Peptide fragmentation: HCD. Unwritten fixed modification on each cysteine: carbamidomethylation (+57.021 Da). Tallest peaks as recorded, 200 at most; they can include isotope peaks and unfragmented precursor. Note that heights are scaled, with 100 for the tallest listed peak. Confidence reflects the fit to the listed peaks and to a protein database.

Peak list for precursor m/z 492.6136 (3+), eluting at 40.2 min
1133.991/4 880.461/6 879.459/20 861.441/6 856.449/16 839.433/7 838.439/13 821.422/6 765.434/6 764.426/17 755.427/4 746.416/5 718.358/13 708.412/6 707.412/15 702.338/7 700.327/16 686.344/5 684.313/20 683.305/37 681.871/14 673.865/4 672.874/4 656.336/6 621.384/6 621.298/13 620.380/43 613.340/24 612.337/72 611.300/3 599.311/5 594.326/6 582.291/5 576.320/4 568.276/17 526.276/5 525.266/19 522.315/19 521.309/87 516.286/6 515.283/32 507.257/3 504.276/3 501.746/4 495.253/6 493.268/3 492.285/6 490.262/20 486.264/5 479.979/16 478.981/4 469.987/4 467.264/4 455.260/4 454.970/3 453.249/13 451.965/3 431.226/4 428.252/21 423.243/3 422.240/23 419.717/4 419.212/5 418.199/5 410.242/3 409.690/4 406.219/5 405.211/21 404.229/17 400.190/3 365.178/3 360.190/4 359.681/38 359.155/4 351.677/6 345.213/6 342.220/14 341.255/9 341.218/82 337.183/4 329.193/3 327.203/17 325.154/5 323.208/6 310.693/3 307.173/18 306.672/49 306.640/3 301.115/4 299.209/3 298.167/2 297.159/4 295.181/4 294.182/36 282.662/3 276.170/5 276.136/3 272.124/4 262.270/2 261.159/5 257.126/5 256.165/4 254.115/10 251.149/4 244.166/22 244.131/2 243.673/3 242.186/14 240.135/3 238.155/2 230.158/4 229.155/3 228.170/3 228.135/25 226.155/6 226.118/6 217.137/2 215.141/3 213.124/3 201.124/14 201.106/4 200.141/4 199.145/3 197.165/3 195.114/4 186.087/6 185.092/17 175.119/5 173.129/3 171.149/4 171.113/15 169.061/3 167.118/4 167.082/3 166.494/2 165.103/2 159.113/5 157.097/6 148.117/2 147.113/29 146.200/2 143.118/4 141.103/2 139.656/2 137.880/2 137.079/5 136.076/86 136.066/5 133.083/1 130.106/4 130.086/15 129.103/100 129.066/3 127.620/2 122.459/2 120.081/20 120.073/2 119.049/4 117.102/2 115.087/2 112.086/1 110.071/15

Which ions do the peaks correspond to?
y1 +K 147.113 | y2 +F 294.182 | y3 +Q 422.240 | y4 +V 521.309 | y4²⁺ 261.159 | y5 +V 620.380 | y5²⁺ 310.693 | y6 +S 707.412 | y7 +G 764.426 | y8 +D 879.459 | y13²⁺ 681.871 | b2 +LK 242.186 | b3 +V 341.255 | b9 856.449 | y1-H2O 129.103 | y1-NH3 130.086 | y2-H2O 276.170 | y3-H2O 404.229 | y3-NH3 405.211 | y4-NH3 504.276 | y7-H2O 746.416 | y8-H2O 861.441 | y8-H2O²⁺ 431.226 | y9-H2O²⁺ 495.253 | y13-H2O²⁺ 672.874 | b5-H2O²⁺ 226.155 | b9-H2O 838.439 | int. GSV-H2O 226.118 | int. VAG 228.135 | int. GSV 244.131 | int. AGQ 257.126 | int. KVA 299.209 | int. GQD 301.115 | int. VVQ 327.203 | int. DGSV 359.155 | imm(F) 120.081 | y1-H2O isotope 130.106 | y1 isotope 148.117 | y3 isotope 423.243 | y4 isotope 522.315 | y5 isotope 621.384 | y6 isotope 708.412 | y7 isotope 765.434 | y8 isotope 880.461

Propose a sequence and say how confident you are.
LKVAGQDGSVVQFK [confident, 99%]

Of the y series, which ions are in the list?
y1, y2, y3, y4, y5, y6, y7, y8 and y13.

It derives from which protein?
Small ubiquitin-related modifier 3 (SUMO3, P55854), residues 19 to 32 (shared; other genes: 2).

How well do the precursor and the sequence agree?
A theoretical m/z of 492.6121 puts the error at +3.1 ppm.

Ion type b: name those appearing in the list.
b2, b3 and b9.